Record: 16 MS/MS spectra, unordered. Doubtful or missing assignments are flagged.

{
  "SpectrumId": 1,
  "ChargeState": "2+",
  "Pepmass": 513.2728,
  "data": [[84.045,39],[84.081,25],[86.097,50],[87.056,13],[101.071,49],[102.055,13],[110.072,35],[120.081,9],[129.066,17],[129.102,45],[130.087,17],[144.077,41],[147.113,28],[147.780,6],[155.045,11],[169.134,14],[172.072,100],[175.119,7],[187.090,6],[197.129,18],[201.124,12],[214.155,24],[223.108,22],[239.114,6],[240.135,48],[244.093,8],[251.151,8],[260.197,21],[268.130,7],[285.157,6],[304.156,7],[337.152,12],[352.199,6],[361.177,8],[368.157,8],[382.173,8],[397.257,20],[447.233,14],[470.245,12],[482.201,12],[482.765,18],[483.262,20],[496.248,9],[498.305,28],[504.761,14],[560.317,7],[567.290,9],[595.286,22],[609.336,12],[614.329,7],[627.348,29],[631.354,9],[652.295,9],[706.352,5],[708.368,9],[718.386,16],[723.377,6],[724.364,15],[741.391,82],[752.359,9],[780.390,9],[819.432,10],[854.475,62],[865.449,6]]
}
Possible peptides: {"(+42.01)-QINETHLK picked at isotope +1": "80%", "(+42.01)-Q(+0.98)INETHLK": "5%"}
Interpreted peaks for the leading candidate:
741.39	y6
854.48	y7
86.10	imm L/I
101.07	imm Q
129.10	y1-H2O
84.05	imm E-H2O
110.07	imm H
627.35	y5
147.11	y1
498.31	y4
84.08	imm K-NH3
260.20	y2
397.26	y3
130.09	y1-NH3
724.36	y6-NH3
87.06	imm N
102.06	imm E
609.34	y5-H2O
482.20	NETH internal
368.16	ETH internal
352.20	THL internal
723.38	y6-H2O

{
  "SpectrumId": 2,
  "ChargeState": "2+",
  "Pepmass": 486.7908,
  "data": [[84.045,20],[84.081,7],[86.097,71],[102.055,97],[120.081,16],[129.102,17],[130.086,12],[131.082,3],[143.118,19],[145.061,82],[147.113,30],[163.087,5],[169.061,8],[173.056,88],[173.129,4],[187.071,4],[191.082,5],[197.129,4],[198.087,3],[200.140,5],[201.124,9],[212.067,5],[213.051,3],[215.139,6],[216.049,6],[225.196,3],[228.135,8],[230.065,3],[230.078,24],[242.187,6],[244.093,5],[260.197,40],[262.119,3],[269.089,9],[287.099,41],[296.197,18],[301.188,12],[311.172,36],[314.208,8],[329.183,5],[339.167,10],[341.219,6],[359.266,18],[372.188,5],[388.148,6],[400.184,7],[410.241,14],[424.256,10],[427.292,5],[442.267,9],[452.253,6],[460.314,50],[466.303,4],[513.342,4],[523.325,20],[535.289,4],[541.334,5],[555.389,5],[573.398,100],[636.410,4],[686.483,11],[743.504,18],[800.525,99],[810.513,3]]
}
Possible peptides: {"(+42.01)-EGGILTVLK picked at isotope +1": "90%"}
Mods: acetylation on the N-terminus | Backbone bonds with an ion: 8 of 8
Interpreted peaks:
573.40	y5
800.53	y8
102.06	imm E
86.10	imm L/I
460.31	y4
260.20	y2
147.11	y1
84.05	imm E-H2O
359.27	y3
743.50	y7
296.20	LTV-H2O internal
129.10	y1-H2O
130.09	y1-NH3
686.48	y6
314.21	LTV internal
228.14	GGI internal
84.08	imm K-NH3
341.22	GGIL internal
242.19	y2-H2O
555.39	y5-H2O
427.29	ILTV internal

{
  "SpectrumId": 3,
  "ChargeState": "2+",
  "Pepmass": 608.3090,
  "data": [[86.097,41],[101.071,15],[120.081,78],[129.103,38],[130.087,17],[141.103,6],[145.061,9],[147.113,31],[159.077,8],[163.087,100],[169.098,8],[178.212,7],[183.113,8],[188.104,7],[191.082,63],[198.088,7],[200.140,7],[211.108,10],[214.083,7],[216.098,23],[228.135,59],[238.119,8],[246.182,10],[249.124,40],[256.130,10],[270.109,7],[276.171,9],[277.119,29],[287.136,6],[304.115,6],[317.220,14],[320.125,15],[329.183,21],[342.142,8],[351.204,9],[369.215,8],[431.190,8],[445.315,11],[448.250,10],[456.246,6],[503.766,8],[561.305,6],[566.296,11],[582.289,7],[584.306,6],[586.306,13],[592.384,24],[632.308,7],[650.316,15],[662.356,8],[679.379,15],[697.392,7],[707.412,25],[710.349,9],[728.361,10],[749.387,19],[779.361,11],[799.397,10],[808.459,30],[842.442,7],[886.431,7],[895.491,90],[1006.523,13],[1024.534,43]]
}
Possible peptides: {"(+42.01)-FESTDFKAVK picked at isotope +2": "90%"}
Mods: acetylation on the N-terminus | Backbone bonds with an ion: 9 of 9
Interpreted peaks:
895.49	y8
120.08	imm F
1024.53	y9
129.10	y1-H2O
147.11	y1
808.46	y7
707.41	y6
592.38	y5
130.09	y1-NH3
317.22	y3
1006.52	y9-H2O
445.32	y4
246.18	y2
448.25	y8(2+)
503.77	y9-H2O(2+)
304.12	STD internal

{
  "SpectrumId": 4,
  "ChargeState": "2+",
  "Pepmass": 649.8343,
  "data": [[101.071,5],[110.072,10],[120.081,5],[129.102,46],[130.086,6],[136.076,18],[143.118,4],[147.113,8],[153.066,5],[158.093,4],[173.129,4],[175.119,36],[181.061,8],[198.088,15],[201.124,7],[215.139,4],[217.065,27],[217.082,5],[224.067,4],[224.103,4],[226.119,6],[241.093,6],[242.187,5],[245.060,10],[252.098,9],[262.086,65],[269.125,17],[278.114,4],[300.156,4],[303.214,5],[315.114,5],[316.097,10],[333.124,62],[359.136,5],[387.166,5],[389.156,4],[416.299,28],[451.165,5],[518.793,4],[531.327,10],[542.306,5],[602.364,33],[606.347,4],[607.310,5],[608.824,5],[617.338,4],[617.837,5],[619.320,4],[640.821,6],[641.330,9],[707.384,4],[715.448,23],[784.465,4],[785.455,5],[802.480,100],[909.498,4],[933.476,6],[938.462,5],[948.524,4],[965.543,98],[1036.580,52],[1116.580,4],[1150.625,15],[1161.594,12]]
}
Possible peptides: {"M(+15.99)NAYSLADIKR picked at isotope +1": "99%"}
Mods: oxidation on M1 | Backbone bonds with an ion: 10 of 10
Interpreted peaks:
802.48	y7
965.54	y8
262.09	b2
333.12	b3
1036.58	y9
175.12	y1
602.36	y5
416.30	y3
715.45	y6
136.08	imm Y
269.13	b3-CH4SO
1150.63	y10
198.09	b2-CH4SO
316.10	b3-NH3
531.33	y4
245.06	b2-NH3
641.33	p-NH3(2+) iso1
201.12	SL internal
640.82	p-NH3(2+)
303.21	y2
315.11	b3-H2O
617.84	p-CH4SO(2+) iso1
785.46	y7-NH3
242.19	IK internal
173.13	SL-CO internal
617.34	p-CH4SO(2+)
948.52	y8-NH3
518.79	y9(2+)
158.09	y1-NH3
300.16	LAD internal
784.47	y7-H2O

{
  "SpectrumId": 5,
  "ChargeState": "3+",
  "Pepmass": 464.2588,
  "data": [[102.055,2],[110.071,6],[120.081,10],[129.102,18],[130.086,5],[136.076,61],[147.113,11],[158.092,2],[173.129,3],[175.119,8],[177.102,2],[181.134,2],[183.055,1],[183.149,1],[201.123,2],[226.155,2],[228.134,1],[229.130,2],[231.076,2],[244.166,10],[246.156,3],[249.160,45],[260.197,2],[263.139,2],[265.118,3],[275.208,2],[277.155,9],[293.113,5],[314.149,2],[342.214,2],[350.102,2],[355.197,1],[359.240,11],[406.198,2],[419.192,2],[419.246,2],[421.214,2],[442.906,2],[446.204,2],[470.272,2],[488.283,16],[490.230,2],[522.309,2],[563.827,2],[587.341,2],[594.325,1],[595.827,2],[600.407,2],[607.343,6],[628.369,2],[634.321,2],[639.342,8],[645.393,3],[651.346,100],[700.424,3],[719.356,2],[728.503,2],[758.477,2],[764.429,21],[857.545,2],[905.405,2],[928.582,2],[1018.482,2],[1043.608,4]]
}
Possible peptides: no peptide assigned

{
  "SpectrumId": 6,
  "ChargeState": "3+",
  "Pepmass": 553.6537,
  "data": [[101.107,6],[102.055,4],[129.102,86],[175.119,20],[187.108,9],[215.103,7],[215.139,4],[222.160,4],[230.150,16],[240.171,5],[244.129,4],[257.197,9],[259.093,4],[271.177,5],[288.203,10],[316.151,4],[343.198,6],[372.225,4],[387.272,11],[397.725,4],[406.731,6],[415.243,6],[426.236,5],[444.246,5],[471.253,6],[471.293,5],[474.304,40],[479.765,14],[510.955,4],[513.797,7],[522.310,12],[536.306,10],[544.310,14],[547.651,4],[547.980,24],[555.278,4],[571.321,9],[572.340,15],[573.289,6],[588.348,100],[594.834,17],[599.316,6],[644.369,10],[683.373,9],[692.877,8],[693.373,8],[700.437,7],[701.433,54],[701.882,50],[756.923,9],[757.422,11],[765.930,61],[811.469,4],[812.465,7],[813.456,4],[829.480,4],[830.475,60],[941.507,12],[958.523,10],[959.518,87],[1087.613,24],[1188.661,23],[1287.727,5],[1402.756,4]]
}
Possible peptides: {"(+42.01)-LIM(+15.99)RKESDLNLIR": "90%"}
Mods: acetylation on the N-terminus and oxidation on M3 | Backbone bonds with an ion: 7 of 12
Interpreted peaks:
959.52	y8
830.48	y7
1087.61	y9
175.12	y1
544.31	y9(2+)
941.51	y8-H2O
288.20	y2
415.24	y10(3+)
471.25	y8-H2O(2+)
101.11	imm K
271.18	y2-NH3
372.23	y6(2+)
102.06	imm E
316.15	SDL internal

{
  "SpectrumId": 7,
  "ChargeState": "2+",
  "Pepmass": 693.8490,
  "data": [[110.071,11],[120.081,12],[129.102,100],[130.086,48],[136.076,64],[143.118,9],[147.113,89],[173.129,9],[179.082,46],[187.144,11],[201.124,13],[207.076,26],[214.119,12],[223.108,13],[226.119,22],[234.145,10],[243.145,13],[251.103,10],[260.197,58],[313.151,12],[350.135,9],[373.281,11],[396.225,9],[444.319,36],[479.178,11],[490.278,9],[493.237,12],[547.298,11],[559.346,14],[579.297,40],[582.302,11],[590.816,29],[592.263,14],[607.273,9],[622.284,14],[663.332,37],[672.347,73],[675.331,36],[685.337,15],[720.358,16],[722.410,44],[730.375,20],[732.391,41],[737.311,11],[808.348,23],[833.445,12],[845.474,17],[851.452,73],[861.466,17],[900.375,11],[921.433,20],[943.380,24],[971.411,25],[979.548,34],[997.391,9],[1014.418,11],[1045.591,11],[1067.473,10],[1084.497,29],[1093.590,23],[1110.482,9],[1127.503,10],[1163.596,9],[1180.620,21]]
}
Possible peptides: {"(+42.01)-YSNKEYDALIK picked at isotope +1": "90%"}
Mods: acetylation on the N-terminus | Backbone bonds with an ion: 10 of 10
Interpreted peaks:
129.10	y1-H2O
147.11	y1
851.45	y7
136.08	imm Y
260.20	y2
130.09	y1-NH3
722.41	y6
444.32	y4
979.55	y8
590.82	y10(2+)
1093.59	y9
1180.62	y10
559.35	y5
833.45	y7-H2O
547.30	y9(2+)
479.18	EYDA internal
373.28	y3
582.30	y10-NH3(2+)
1163.60	y10-NH3
350.14	YDA internal
490.28	y8(2+)

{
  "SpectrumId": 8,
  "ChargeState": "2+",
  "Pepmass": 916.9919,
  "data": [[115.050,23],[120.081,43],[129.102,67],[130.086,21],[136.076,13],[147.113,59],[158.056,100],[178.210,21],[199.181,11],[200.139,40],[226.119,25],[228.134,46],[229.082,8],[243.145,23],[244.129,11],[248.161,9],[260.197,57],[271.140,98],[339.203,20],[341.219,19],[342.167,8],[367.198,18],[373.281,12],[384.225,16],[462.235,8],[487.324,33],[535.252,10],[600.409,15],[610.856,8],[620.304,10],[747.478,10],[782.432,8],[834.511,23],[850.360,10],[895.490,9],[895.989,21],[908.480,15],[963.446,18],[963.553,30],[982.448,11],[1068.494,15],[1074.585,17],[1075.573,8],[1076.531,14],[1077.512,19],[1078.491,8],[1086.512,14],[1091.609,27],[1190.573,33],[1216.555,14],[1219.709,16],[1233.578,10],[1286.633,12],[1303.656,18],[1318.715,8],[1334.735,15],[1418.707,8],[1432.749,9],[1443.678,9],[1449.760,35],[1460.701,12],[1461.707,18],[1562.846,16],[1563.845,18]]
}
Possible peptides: {"(+42.01)-N(+0.98)LLDDKQESFINIIK": "90%"}
Mods: acetylation on the N-terminus and deamidation on N1 | Backbone bonds with an ion: 13 of 14
Interpreted peaks:
129.10	y1-H2O
147.11	y1
260.20	y2
228.13	IN internal
120.08	imm F
200.14	IN-CO internal
1449.76	y12
487.32	y4
963.55	y8
1091.61	y9
834.51	y7
130.09	y1-NH3
341.22	INI internal
1461.71	b12 iso1
1563.85	y13 iso1
1074.59	y9-NH3
1219.71	y10
1562.85	y13
600.41	y5
908.48	p-NH3(2+)
1334.74	y11
1068.49	b9-H2O
373.28	y3
1460.70	b12
982.45	b8-NH3
244.13	DK internal
747.48	y6
1443.68	b12-NH3
1075.57	y9-NH3 iso1
462.24	SFIN internal

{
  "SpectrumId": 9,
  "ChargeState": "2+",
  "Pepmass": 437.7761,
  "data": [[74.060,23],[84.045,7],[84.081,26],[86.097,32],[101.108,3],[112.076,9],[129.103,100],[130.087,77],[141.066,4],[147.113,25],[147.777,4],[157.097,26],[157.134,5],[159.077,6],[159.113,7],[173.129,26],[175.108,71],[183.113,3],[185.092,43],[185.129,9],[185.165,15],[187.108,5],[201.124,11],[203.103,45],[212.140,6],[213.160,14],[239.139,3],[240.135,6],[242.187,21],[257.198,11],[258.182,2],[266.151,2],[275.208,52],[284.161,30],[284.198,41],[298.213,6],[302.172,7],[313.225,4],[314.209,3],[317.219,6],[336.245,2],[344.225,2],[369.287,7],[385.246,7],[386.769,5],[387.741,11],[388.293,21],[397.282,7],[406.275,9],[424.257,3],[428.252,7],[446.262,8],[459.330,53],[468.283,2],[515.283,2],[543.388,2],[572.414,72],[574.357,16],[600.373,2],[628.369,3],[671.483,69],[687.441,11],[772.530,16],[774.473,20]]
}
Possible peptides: no peptide assigned

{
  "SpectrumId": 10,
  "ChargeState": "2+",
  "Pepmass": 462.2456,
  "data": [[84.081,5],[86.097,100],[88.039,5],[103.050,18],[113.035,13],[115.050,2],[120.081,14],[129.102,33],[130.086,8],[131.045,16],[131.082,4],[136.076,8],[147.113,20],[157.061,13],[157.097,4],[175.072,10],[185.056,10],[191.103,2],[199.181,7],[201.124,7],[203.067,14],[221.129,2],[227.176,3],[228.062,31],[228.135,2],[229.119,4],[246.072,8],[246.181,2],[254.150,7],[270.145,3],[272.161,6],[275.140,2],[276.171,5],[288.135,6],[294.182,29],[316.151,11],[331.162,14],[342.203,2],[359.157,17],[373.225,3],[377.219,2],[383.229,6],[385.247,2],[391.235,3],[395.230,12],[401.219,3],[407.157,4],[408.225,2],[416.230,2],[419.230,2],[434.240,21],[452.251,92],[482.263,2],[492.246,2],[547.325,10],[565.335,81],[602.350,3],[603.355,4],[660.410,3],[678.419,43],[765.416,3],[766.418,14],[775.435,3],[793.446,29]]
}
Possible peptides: {"(+42.01)-SDLIGTFK picked at isotope +1": "90%"}
Mods: acetylation on the N-terminus | Backbone bonds with an ion: 7 of 7
Interpreted peaks:
86.10	imm L/I
452.25	y4
565.34	y5
678.42	y6
129.10	y1-H2O
793.45	y7
294.18	y2
434.24	y4-H2O
147.11	y1
120.08	imm F
395.23	y3
547.33	y5-H2O
130.09	y1-NH3
199.18	LI-CO internal
201.12	DL-CO internal
254.15	IGT-H2O internal
272.16	IGT internal
88.04	imm D
84.08	imm K-NH3
276.17	y2-H2O
229.12	DL internal
775.44	y7-H2O
227.18	LI internal
660.41	y6-H2O
419.23	IGTF internal
377.22	y3-H2O
385.25	LIGT internal
342.20	DLI internal

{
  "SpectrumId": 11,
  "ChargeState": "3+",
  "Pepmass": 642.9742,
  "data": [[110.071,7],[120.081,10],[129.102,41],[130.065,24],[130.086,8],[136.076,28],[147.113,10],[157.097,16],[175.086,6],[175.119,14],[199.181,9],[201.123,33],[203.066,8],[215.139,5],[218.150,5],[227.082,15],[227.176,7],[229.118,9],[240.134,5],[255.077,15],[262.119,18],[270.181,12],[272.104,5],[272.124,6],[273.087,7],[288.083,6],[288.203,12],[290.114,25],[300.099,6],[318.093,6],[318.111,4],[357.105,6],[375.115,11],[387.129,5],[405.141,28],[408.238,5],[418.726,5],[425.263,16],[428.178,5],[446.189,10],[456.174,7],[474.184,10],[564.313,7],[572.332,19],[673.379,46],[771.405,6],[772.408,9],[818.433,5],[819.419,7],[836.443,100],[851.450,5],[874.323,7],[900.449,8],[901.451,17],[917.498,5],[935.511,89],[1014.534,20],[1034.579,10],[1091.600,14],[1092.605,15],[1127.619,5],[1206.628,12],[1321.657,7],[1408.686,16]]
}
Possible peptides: {"SW(+15.99)DISDDGVVYTFHLR picked at isotope +1": "99%"}
Mods: oxidation on W2 | Backbone bonds with an ion: 14 of 15
Interpreted peaks:
836.44	y6
935.51	y7
673.38	y5
129.10	GV-CO internal
201.12	IS internal
136.08	imm Y
405.14	b3
290.11	b2
572.33	y4
262.12	a2
157.10	GV internal
1408.69	y12
425.26	y3
1092.61	y9 iso1
1091.60	y9
175.12	y1
288.20	y2
1206.63	y10
375.12	SDDG internal
120.08	imm F
1034.58	y8
229.12	DI internal
203.07	SD internal
1321.66	y11
110.07	imm H
819.42	y6-NH3
874.32	b8-H2O
318.09	SDD internal
272.12	DGV internal
288.08	DDG internal
272.10	b2-H2O
917.50	y7-H2O
408.24	y3-NH3
418.73	y6(2+)
387.13	b3-H2O
818.43	y6-H2O
318.11	W(+15.99)D internal

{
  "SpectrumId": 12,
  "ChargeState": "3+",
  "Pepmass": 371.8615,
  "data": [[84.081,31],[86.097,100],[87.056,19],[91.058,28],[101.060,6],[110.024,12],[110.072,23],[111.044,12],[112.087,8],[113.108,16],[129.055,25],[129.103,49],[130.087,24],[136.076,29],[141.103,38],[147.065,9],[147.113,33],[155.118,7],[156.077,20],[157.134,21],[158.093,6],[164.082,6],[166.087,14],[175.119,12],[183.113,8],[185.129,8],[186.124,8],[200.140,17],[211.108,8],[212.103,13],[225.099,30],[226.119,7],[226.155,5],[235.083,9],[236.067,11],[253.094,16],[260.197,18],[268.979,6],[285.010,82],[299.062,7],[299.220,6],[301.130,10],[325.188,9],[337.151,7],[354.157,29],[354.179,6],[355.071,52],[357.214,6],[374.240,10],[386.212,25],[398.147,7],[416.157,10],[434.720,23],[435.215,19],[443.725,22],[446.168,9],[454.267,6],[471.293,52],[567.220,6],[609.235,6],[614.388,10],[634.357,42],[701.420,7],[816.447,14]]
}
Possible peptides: {"NLN(+0.98)HYPNLK": "90%", "N(+0.98)LNHYPNLK": "10%"}
Mods: deamidation on N3 | Backbone bonds with an ion: 7 of 8
Interpreted peaks for the leading candidate:
86.10	imm L/I
471.29	y4
129.10	y1-H2O
634.36	y5
147.11	y1
84.08	imm K-NH3
136.08	imm Y
386.21	y6(2+)
130.09	y1-NH3
110.07	imm H
443.73	y7(2+)
435.22	y7-NH3(2+)
87.06	a1
260.20	y2
200.14	a2
416.16	N(+0.98)HY internal
374.24	y3
325.19	PNL internal
211.11	b2-NH3
454.27	y4-NH3
357.21	y3-NH3

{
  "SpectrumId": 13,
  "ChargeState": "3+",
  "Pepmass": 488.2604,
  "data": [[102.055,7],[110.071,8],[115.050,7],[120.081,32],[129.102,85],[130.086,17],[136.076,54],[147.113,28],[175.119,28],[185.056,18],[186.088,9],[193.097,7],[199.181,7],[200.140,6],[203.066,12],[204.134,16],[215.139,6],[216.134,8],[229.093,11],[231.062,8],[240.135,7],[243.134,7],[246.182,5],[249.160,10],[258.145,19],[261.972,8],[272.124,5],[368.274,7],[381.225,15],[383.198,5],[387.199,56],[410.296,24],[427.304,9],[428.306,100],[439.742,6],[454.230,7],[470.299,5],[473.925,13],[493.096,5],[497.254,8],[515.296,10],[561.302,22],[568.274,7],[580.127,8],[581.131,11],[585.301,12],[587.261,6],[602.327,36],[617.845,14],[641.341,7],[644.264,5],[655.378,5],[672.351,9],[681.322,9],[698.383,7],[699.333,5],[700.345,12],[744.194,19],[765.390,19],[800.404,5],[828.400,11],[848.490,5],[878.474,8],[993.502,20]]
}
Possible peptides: {"(+42.01)-AN(+0.98)LKDIYSKPDR": "50%", "(+42.01)-ANLKDIYSKPDR picked at isotope +1": "40%"}
Interpreted peaks for the leading candidate:
387.20	y3
136.08	imm Y
602.33	y5
175.12	y1
561.30	y9(2+)
993.50	y8
765.39	y6
617.85	y10(2+)
515.30	y4
497.25	y8(2+)
878.47	y7
439.74	y7(2+)
470.30	LKDI internal
383.20	y6(2+)

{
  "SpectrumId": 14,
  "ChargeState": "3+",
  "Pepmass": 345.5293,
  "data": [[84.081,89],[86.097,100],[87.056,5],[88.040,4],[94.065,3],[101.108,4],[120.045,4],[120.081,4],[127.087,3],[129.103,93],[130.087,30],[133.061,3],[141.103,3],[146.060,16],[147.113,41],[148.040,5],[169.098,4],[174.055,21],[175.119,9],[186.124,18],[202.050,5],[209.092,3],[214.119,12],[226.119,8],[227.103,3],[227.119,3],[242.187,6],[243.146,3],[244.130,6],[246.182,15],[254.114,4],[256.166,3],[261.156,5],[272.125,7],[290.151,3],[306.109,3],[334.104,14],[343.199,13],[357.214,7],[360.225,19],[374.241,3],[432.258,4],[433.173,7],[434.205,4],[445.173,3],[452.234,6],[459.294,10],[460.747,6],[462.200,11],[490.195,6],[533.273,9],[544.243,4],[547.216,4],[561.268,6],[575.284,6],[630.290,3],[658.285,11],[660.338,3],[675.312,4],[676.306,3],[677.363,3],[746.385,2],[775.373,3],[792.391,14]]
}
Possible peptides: {"KIN(+0.98)GM(+15.99)NIVK picked at isotope +1": "99%"}
Mods: deamidation on N3 and oxidation on M5 | Backbone bonds with an ion: 6 of 8
Interpreted peaks:
86.10	imm L/I
129.10	y1-H2O
84.08	imm K-NH3
147.11	y1
130.09	y1-NH3
246.18	y2
792.39	y7
658.29	b6-NH3
533.27	a5
357.21	b3
433.17	IN(+0.98)GM(+15.99) internal
242.19	b2
561.27	b5
87.06	imm N
675.31	b6
101.11	a1
544.24	b5-NH3
676.31	b6 iso1
677.36	y6
660.34	y6-NH3
775.37	y7-NH3

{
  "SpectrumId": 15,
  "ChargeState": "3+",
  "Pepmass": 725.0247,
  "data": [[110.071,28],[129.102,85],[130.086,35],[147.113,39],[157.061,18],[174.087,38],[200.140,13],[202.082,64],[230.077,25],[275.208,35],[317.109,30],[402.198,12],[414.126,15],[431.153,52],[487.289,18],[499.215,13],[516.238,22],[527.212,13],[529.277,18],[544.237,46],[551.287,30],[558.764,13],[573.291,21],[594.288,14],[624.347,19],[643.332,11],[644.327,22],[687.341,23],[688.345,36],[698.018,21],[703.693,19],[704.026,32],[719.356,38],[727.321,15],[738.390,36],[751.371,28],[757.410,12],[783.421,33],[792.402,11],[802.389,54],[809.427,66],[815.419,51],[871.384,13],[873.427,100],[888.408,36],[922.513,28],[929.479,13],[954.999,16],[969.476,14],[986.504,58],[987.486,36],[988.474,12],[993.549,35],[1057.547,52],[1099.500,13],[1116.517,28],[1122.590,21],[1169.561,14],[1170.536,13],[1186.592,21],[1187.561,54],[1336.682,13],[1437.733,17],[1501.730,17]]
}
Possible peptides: {"NSDNIKTDVEALANHM(+15.99)EKK": "99%"}
Mods: oxidation on M16 | Backbone bonds with an ion: 15 of 18
Interpreted peaks:
873.43	y7
129.10	y1-H2O
809.43	y7-CH4SO
202.08	b2
986.50	y8
1187.56	b11
802.39	y6
1057.55	y9
431.15	b4
815.42	y14(2+)
544.24	b5
147.11	y1
719.36	p-NH3(3+)
174.09	a2
888.41	b8
688.35	y5
738.39	y6-CH4SO
275.21	y2
130.09	y1-NH3
993.55	y9-CH4SO
783.42	y14-CH4SO(2+)
704.03	p-CH4SO(3+) iso1
317.11	b3
551.29	y4
922.51	y8-CH4SO
751.37	y13(2+)
1116.52	b10
110.07	imm H
230.08	DN internal
516.24	a5
1186.59	y10
1122.59	y10-CH4SO
624.35	y5-CH4SO
703.69	p-CH4SO(3+)
529.28	y9(2+)
487.29	y4-CH4SO
1437.73	y13-CH4SO
1501.73	y13
414.13	b4-NH3
558.76	b10(2+)
527.21	b5-NH3
1170.54	b11-NH3
871.38	b8-NH3
1336.68	y12-CH4SO
1099.50	b10-NH3
643.33	y11(2+)

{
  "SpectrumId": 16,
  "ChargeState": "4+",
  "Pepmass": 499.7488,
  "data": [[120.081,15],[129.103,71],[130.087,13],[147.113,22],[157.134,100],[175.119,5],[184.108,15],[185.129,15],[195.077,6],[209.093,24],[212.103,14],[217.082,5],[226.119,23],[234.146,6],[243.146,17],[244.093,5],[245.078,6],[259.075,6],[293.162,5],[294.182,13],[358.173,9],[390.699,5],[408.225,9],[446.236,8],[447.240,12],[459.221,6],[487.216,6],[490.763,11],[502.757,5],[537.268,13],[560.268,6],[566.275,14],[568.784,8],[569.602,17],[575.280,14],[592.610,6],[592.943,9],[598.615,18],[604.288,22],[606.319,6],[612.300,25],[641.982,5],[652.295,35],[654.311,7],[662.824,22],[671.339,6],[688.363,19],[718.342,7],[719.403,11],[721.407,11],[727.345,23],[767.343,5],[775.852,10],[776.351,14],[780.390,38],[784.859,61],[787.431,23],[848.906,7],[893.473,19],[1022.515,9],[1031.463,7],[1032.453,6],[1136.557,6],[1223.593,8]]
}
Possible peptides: {"AINKN(+0.98)ETSNELKDENFK picked at isotope +1": "80%", "AIN(+0.98)KNETSNELKDENFK picked at isotope +1": "15%"}
Interpreted peaks for the leading candidate:
157.13	a2
129.10	y1-H2O
784.86	y13(2+)
780.39	y6
652.30	y5
612.30	y10(2+)
727.35	y12(2+)
662.82	y11(2+)
604.29	y15(3+)
147.11	y1
893.47	y7
243.15	NK internal
185.13	b2
120.08	imm F
776.35	y13-NH3(2+)
566.28	y14(3+)
294.18	y2
537.27	y4
130.09	y1-NH3
447.24	y7(2+)
775.85	y13-H2O(2+)
1022.52	y8
358.17	NKN(+0.98) internal
408.23	y3
1223.59	y10
568.78	y9(2+)
848.91	y14(2+)
718.34	y12-H2O(2+)
654.31	b6-NH3
560.27	y9-NH3(2+)
671.34	b6
487.22	NKN(+0.98)E internal
245.08	N(+0.98)E internal
1136.56	y9
502.76	y8-H2O(2+)
217.08	N(+0.98)E-CO internal
641.98	y16(3+)
390.70	y6(2+)
244.09	NE internal

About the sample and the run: Source organism: Borreliella burgdorferi.